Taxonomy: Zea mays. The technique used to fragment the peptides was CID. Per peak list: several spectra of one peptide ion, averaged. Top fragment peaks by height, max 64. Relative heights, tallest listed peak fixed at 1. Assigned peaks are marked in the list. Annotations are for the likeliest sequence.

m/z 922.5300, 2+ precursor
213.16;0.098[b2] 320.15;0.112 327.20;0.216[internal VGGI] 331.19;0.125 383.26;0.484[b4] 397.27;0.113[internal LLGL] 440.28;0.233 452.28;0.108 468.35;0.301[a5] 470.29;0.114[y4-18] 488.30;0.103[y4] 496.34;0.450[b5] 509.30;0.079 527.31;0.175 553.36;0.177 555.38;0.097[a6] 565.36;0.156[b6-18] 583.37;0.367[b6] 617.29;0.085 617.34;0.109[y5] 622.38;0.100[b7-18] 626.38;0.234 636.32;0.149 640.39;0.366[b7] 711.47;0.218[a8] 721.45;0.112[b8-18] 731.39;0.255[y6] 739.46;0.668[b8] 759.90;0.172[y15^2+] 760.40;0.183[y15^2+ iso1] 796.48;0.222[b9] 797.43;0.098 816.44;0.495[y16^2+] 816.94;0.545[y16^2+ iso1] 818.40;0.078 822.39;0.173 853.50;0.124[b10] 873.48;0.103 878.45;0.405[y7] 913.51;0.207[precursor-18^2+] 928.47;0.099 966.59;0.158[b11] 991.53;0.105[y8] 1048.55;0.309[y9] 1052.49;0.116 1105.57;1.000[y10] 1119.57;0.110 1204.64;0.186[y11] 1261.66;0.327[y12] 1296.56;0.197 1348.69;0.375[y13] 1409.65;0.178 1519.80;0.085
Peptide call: VLLGLSGVGGIFNEEVLK, probability 99%
Modified residues: none
Formula: C85H142N20O25
Theoretical neutral mass: 1843.0455 Da
Intensity explained: 77%